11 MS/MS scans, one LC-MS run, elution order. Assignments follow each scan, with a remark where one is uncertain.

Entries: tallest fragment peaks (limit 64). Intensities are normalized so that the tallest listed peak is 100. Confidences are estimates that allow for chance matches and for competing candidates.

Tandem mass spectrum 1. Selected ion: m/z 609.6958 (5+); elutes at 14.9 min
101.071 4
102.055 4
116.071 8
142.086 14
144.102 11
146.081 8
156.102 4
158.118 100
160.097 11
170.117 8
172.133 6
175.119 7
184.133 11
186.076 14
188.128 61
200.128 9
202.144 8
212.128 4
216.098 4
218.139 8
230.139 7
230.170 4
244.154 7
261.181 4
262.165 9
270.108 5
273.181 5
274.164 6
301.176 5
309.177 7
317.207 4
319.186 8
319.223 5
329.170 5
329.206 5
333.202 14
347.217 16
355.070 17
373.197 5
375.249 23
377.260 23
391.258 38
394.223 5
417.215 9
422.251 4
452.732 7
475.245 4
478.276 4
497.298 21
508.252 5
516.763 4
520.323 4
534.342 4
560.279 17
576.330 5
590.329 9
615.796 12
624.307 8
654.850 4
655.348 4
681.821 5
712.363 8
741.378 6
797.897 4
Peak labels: 175.119 (y1 +R) | 309.177 (y6 2+) | 417.215 (y8 2+ +SE) | 452.732 (y9 2+ +A) | 516.763 (y10 2+ +Q) | 560.279 (y11 2+ +S) | 624.307 (y12 2+ +Q) | 681.821 (y13 2+ +D) | 391.258 (b3 2+ +(tmt)-GK(tmt)H) | 497.298 (b5 2+ +PD) | 590.329 (b7 2+ +GE) | 654.850 (b8 2+ +E) | 712.363 (b9 2+ +D) | 475.245 (b9 3+) | 797.897 (b11 2+ +GN) | 508.252 (y10-NH3 2+) | 615.796 (y12-NH3 2+) | 216.098 (internal-TGG) | 270.108 (internal-PDG) | 101.071 (Q immonium) | 102.055 (E immonium) | 230.170 (cleaved tag) | 655.348 (b8 2+ 13C)
Proposed peptide: (tmt)-GK(tmt)HPDGEEDGNSDQSQASEATGGRR as its M+1 isotope
Certainty: high
Elemental formula: C115[13C]8H197N39[15N]2O49
Calculated monoisotopic mass: 3042.4393 Da
Taxon: Mus musculus
Order not fixed by the main ion series: G1-H3, P4-D5, G6-E7, G10-N11, S18-E19, A20-R24

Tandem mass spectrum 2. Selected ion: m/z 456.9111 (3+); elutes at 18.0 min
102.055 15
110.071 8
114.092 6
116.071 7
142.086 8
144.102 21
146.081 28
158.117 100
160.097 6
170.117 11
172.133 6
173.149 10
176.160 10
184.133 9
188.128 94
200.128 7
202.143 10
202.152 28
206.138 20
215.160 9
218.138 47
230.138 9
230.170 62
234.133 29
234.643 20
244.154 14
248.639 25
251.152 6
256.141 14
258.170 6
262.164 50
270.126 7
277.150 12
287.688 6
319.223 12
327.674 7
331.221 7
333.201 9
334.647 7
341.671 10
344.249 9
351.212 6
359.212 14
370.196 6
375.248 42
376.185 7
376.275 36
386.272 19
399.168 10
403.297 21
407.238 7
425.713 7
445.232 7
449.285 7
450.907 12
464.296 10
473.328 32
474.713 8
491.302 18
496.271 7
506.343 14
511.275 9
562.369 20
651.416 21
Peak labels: 376.275 (y1 +K(tmt)) | 473.328 (y2 +P) | 386.272 (b1 +(tmt)-R) | 251.152 (b2 2+ +D) | 334.647 (b3 2+ +E(ca)) | 399.168 (b4 2+ +E) | 425.713 (y5-H2O 2+) | 450.907 (precursor-H2O 3+) | 102.055 (E immonium) | 230.170 (cleaved tag)
Proposed peptide: (tmt)-RDEEVPK(tmt), carrying a calcium ion in place of two protons (+37.947 Da) at an undetermined site
Certainty: low

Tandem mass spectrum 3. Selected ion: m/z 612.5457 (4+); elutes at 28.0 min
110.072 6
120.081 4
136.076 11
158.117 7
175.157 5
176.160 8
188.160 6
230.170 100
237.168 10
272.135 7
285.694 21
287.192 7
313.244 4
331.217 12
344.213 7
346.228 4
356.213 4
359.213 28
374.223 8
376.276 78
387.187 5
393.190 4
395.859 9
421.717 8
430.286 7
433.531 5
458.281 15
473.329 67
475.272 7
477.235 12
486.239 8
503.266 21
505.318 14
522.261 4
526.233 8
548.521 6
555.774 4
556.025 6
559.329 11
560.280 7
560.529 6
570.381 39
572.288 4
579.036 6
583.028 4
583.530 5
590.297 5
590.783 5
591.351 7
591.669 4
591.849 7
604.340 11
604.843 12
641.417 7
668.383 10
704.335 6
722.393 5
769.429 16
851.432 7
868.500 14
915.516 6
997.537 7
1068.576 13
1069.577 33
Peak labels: 376.276 (y1 +K(tmt)) | 473.329 (y2 +P) | 237.168 (y2 2+) | 570.381 (y3 +P) | 285.694 (y3 2+) | 641.417 (y4 +A) | 486.239 (y6 2+ +E(ca)Y) | 287.192 (b1 +(tmt)-G) | 374.223 (b2 +S) | 503.266 (b3 +E) | 590.297 (b4 +S) | 477.235 (y6-H2O 2+) | 356.213 (b2-H2O) | 572.288 (b4-H2O) | 346.228 (a2) | 475.272 (a3) | 136.076 (Y immonium) | 230.170 (cleaved tag)
Proposed peptide: (tmt)-GSESTGPVTC(cam)RDEYAPPK(tmt) with a calcium ion in place of two protons (+37.947 Da) (unlocalised)
Certainty: fairly high
Taxon: Mus musculus

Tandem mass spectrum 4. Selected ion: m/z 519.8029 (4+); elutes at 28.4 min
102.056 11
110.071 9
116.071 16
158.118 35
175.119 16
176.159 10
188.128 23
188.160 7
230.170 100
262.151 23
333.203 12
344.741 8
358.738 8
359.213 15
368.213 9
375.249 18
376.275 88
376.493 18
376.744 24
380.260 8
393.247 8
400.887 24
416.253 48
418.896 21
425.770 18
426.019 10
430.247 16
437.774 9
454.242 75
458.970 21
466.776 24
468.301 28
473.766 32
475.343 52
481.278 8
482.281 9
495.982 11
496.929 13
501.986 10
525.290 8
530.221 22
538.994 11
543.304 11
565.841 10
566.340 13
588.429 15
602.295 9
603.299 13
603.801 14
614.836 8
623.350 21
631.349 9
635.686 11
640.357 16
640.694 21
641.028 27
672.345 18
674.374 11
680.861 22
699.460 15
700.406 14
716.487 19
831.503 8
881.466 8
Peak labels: 376.275 (y1 +K(tmt)) | 475.343 (y2 +V) | 588.429 (y3 +L) | 716.487 (y4 +Q) | 565.841 (y7 2+ +RED(me)) | 623.350 (y8 2+ +D) | 359.213 (b1 +(tmt)-E) | 358.738 (b2 2+ +K(tmt)) | 831.503 (b3 +D) | 416.253 (b3 2+) | 473.766 (b4 2+ +D) | 368.213 (b5 3+ +R) | 680.861 (b7 2+ +ED(me)) | 454.242 (b7 3+) | 496.929 (b8 3+ +Q) | 699.460 (y4-NH3) | 614.836 (y8-NH3 2+) | 543.304 (b5-NH3 2+) | 672.345 (b7-NH3 2+) | 530.221 (internal-DRED(me)) | 102.056 (E immonium) | 230.170 (cleaved tag) | 566.340 (y7 2+ 13C)
Proposed peptide: (tmt)-EK(tmt)DDRED(me)QLVK(tmt)
Certainty: medium
Other contenders: (tmt)-EK(tmt)DDRE(me)DQLVK(tmt) (very low)
The doubt is over which residue is modified.
Taxon: Mus musculus

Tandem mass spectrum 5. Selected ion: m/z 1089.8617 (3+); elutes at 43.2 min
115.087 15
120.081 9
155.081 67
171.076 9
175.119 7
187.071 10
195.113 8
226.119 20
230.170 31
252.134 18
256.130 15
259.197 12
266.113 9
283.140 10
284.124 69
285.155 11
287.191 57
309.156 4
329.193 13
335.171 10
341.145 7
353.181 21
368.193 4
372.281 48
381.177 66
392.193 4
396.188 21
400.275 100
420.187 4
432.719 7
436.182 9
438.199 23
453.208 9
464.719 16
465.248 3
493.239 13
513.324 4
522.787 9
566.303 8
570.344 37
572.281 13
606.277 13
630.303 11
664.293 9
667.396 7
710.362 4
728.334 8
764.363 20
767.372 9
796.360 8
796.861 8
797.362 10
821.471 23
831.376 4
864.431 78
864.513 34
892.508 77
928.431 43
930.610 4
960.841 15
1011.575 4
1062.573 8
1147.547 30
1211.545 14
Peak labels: 175.119 (y1 +R) | 329.193 (y3 +GP) | 630.303 (y6 +GPM(ox)) | 831.376 (y9 +GGS) | 928.431 (y10 +P) | 464.719 (y10 2+) | 1211.545 (y13 +PGE) | 606.277 (y13 2+) | 796.360 (y17 2+) | 287.191 (b1 +(tmt)-G) | 400.275 (b2 +L) | 513.324 (b3 +P(ox)) | 570.344 (b4 +G) | 667.396 (b5 +P) | 821.471 (b7 +PG) | 892.508 (b8 +A) | 1062.573 (b10 +P(ox)G) | 566.303 (y6-CH4SO) | 710.362 (y8-CH4SO) | 864.431 (y10-CH4SO) | 432.719 (y10-CH4SO 2+) | 1147.547 (y13-CH4SO) | 764.363 (y17-CH4SO 2+) | 259.197 (a1) | 372.281 (a2) | 864.513 (a8) | 155.081 (internal-GP) | 171.076 (internal-P(ox)G) | 187.071 (internal-GE) | 195.113 (internal-PP) | 226.119 (internal-PQ) | 252.134 (internal-GPP) | 266.113 (internal-PGE-H2O) | 283.140 (internal-GPQ) | 284.124 (internal-PGE) | 309.156 (internal-GPPG) | 341.145 (internal-GEPG) | 381.177 (internal-PPGE) | 396.188 (internal-P(ox)GPQ) | 438.199 (internal-PGEPG) | 453.208 (internal-P(ox)GPQG) | 493.239 (internal-P(ox)GPPGA) | 120.081 (F immonium) | 230.170 (cleaved tag) | 796.861 (y17 2+ 13C) | 797.362 (y17 2+ 13C2)
Proposed peptide: (tmt)-GLP(ox)GPPGAP(ox)GPQGFQGPPGEPGEPGGSGPM(ox)GPR
Certainty: very low

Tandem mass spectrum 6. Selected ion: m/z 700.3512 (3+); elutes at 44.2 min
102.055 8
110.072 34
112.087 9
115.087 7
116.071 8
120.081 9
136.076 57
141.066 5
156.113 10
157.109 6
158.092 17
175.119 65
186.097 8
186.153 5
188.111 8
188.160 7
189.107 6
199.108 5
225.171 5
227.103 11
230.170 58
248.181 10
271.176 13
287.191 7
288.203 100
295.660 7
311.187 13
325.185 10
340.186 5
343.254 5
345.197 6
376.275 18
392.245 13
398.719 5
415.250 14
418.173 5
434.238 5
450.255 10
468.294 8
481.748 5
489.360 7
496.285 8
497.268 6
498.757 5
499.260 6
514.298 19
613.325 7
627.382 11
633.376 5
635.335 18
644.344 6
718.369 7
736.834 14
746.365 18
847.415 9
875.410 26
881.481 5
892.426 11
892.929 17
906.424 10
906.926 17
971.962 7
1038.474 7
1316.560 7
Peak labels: 175.119 (y1 +R) | 288.203 (y2 +L) | 514.298 (y4 +PE) | 627.382 (y5 +I) | 392.245 (y6 2+ +R) | 906.926 (y14 2+) | 287.191 (b1 +(tmt)-G) | 450.255 (b2 +Y) | 635.335 (b4 +NA) | 746.365 (b5 +Q(-nh3)) | 875.410 (b6 +E) | 1038.474 (b7 +Y) | 1316.560 (b9 +YD) | 736.834 (b10 2+ +R) | 906.424 (b13 2+ +IPE) | 157.109 (y1-H2O) | 158.092 (y1-NH3) | 271.176 (y2-NH3) | 496.285 (y4-H2O) | 497.268 (y4-NH3) | 881.481 (y7-NH3) | 718.369 (a5) | 847.415 (a6) | 199.108 (internal-PE-CO) | 227.103 (internal-PE) | 340.186 (internal-IPE) | 102.055 (E immonium) | 112.087 (R-NH3 immonium) | 136.076 (Y immonium) | 230.170 (cleaved tag)
Proposed peptide: (tmt)-GYNAQ(-nh3)EYYDRIPELR
Certainty: medium

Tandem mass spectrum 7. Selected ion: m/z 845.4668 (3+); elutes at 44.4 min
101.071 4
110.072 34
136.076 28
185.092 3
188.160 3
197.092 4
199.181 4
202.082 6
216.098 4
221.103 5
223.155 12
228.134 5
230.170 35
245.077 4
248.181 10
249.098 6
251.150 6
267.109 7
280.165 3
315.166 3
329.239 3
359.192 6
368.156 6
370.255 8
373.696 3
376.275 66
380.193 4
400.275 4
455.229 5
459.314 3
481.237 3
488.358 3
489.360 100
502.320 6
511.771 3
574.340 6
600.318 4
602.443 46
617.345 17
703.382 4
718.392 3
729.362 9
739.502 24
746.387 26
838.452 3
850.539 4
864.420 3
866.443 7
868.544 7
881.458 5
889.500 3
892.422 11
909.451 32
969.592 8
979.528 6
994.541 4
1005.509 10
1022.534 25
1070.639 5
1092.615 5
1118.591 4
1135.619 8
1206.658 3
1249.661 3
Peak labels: -
Proposed peptide: no confident match

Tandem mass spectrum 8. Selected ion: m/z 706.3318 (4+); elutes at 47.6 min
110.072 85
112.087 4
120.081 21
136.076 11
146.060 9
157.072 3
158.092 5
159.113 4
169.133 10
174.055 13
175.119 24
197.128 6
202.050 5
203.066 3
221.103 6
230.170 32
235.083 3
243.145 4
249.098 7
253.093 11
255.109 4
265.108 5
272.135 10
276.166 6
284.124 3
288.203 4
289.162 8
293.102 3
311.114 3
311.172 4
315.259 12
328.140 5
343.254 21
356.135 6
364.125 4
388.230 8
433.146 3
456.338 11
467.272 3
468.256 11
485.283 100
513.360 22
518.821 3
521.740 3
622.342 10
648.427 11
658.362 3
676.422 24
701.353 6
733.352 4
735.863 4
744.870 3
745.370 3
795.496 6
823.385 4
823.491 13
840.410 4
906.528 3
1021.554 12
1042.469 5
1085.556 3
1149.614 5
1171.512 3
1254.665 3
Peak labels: 175.119 (y1 +R) | 289.162 (y2 +N) | 388.230 (y3 +V) | 485.283 (y4 +P) | 243.145 (y4 2+) | 622.342 (y5 +H) | 840.410 (y6 +W(diox)) | 1042.469 (y8 +SD) | 521.740 (y8 2+) | 1171.512 (y9 +E) | 343.254 (b1 +(tmt)-I) | 456.338 (b2 +L) | 513.360 (b3 +G) | 676.422 (b4 +Y) | 823.491 (b5 +F) | 1085.556 (b7 +M(ox)D) | 733.352 (b10 2+ +QHD) | 158.092 (y1-NH3) | 272.135 (y2-NH3) | 467.272 (y4-H2O) | 468.256 (y4-NH3) | 823.385 (y6-NH3) | 906.528 (b6-CH4SO) | 1021.554 (b7-CH4SO) | 1149.614 (b8-CH4SO) | 315.259 (a1) | 648.427 (a4) | 795.496 (a5) | 169.133 (internal-PV-CO) | 197.128 (internal-PV) | 203.066 (internal-DS) | 253.093 (internal-HD) | 311.172 (internal-PVN) | 328.140 (internal-W(diox)H-CO) | 356.135 (internal-W(diox)H) | 110.072 (H immonium) | 112.087 (R-NH3 immonium) | 120.081 (F immonium) | 136.076 (Y immonium) | 230.170 (cleaved tag)
Proposed peptide: (tmt)-ILGYFM(ox)DQHDSVESDW(diox)HPVNR
Certainty: fairly high
Elemental formula: C121[13C]4H181N32[15N]O40S
Calculated monoisotopic mass: 2821.2969 Da
Taxon: Mus musculus
Order not fixed by the main ion series: M6-D7, Q8-D10, S11-V12, S14-D15

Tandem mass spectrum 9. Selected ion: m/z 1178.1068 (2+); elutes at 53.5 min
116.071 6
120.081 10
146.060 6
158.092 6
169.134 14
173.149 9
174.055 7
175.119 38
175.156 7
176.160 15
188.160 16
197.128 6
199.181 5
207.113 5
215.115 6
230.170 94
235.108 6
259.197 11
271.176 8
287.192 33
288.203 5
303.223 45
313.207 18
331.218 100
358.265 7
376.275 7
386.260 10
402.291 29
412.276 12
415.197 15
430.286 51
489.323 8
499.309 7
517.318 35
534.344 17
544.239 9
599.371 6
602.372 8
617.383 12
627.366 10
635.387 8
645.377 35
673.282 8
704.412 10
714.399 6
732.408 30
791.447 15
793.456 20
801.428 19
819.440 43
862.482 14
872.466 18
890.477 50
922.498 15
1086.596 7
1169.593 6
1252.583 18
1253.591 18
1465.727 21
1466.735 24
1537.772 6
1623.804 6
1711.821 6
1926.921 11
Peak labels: 175.119 (y1 +R) | 288.203 (y2 +I) | 635.387 (y5 +SFL) | 793.456 (y7 +SA) | 922.498 (y8 +E) | 1465.727 (y12) | 1623.804 (y14 +SA) | 331.218 (b1 +(tmt)-T) | 430.286 (b2 +V) | 517.318 (b3 +S) | 645.377 (b4 +Q) | 732.408 (b5 +S) | 819.440 (b6 +S) | 890.477 (b7 +A) | 1086.596 (b9 +PV) | 158.092 (y1-NH3) | 271.176 (y2-NH3) | 617.383 (y5-H2O) | 1252.583 (y10-NH3) | 412.276 (b2-H2O) | 499.309 (b3-H2O) | 627.366 (b4-H2O) | 714.399 (b5-H2O) | 801.428 (b6-H2O) | 872.466 (b7-H2O) | 303.223 (a1) | 402.291 (a2) | 489.323 (a3) | 704.412 (a5) | 791.447 (a6) | 862.482 (a7) | 1169.593 (precursor-NH3 2+) | 169.134 (internal-PV-CO) | 197.128 (internal-PV) | 207.113 (internal-SF-CO) | 235.108 (internal-SF) | 415.197 (internal-PVW(diox)) | 544.239 (internal-PVW(diox)E) | 673.282 (internal-PVW(diox)EE) | 120.081 (F immonium) | 230.170 (cleaved tag) | 1253.591 (y10-NH3 13C) | 1466.735 (y12 13C)
Proposed peptide: (tmt)-TVSQSSAPVW(diox)EESASFLIR
Certainty: fairly high
Elemental formula: C101[13C]4H164N25[15N]O35
Calculated monoisotopic mass: 2354.1957 Da
Taxon: Mus musculus
Order not fixed by the main ion series: P8-V9, W10-E11, S13-A14, S15-L17

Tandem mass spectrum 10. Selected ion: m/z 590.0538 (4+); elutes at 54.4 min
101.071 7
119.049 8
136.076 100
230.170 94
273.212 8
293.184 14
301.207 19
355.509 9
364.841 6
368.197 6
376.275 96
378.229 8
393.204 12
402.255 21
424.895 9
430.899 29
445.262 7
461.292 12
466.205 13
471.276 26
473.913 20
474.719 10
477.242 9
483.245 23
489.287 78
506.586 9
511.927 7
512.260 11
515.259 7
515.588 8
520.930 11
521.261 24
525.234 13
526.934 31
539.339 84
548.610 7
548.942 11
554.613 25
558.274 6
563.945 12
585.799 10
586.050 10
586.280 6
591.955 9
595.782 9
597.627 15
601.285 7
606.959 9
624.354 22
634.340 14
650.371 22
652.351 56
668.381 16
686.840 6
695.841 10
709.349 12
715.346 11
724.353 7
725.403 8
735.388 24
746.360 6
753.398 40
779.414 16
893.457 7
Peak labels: 376.275 (y1 +K(tmt)) | 539.339 (y2 +Y) | 668.381 (y3 +E) | 595.782 (y7 2+) | 695.841 (y9 2+ +SL) | 746.360 (y10 2+ +T) | 301.207 (b1 +(tmt)-A) | 402.255 (b2 +T) | 489.287 (b3 +S) | 652.351 (b4 +Y) | 753.398 (b5 +T) | 650.371 (y3-H2O) | 779.414 (y4-NH3) | 893.457 (y5-NH3) | 686.840 (y9-H2O 2+) | 471.276 (b3-H2O) | 634.340 (b4-H2O) | 735.388 (b5-H2O) | 273.212 (a1) | 461.292 (a3) | 624.354 (a4) | 725.403 (a5) | 585.799 (precursor-NH3 4+) | 101.071 (Q immonium) | 136.076 (Y immonium) | 230.170 (cleaved tag) | 586.050 (precursor-NH3 4+ 13C)
Proposed peptide: (tmt)-ATSYTITSLIENQEYK(tmt), carrying a calcium ion in place of two protons (+37.947 Da) at an undetermined site
Certainty: fairly high
Taxon: Mus musculus

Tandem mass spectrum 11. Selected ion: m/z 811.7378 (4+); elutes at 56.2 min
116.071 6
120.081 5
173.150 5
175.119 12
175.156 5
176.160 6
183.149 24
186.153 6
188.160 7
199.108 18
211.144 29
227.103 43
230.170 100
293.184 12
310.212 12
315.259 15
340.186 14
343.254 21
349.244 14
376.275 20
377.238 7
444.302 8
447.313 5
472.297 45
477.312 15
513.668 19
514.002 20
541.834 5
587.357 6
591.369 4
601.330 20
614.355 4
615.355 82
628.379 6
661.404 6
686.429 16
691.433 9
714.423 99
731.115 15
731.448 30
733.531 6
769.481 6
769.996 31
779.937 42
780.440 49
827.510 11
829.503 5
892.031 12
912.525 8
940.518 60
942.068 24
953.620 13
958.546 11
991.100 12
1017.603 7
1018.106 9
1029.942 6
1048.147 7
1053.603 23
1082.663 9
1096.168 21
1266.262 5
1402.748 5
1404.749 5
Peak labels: 376.275 (y1 +K(tmt)) | 733.531 (y2 +K(tmt)) | 953.620 (y4 +GY) | 477.312 (y4 2+) | 1082.663 (y5 +E) | 541.834 (y5 2+) | 591.369 (y6 2+ +V) | 769.996 (y7 2+ +K(tmt)) | 513.668 (y7 3+) | 827.510 (y8 2+ +D) | 892.031 (y9 2+ +E) | 991.100 (y11 2+ +VV) | 1096.168 (y13 2+ +PL) | 731.115 (y13 3+) | 343.254 (b1 +(tmt)-I) | 472.297 (b2 +E) | 615.355 (b3 +E(me)) | 714.423 (b4 +V) | 940.518 (b6 +PE) | 1053.603 (b7 +L) | 315.259 (a1) | 444.302 (a2) | 587.357 (a3) | 686.429 (a4) | 912.525 (a6) | 183.149 (internal-LP-CO) | 199.108 (internal-PE-CO) | 211.144 (internal-LP) | 227.103 (internal-PE) | 310.212 (internal-PLV) | 340.186 (internal-E(me)VP) | 230.170 (cleaved tag) | 514.002 (y7 3+ 13C) | 731.448 (y13 3+ 13C)
Proposed peptide: (tmt)-IEE(me)VPELPLVVEDK(tmt)VEGYK(tmt)K(tmt)
Certainty: fairly high
Elemental formula: C139[13C]16H255N27[15N]4O42
Calculated monoisotopic mass: 3242.9189 Da
Taxon: Mus musculus
Order not fixed by the main ion series: P5-E6, P8-L9, G17-Y18

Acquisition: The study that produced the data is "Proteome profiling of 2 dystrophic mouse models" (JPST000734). The specimen is from Mus musculus. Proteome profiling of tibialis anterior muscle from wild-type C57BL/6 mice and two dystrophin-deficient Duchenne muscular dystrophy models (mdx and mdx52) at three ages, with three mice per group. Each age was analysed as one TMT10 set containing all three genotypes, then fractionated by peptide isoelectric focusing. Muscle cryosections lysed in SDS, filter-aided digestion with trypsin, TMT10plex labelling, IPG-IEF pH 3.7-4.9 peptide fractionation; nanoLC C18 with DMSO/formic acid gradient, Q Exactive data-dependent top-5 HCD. Experimental condition: strain: C57BL/6 background; material: tibialis anterior muscle; health: mixed: healthy and Duchenne muscular dystrophy models; multiplexed genotypes: wild type, mdx, mdx52 (3 mice each); fraction: IEF fraction 58. Digested with trypsin. Fragment spectra were generated by HCD and measured on Q Exactive.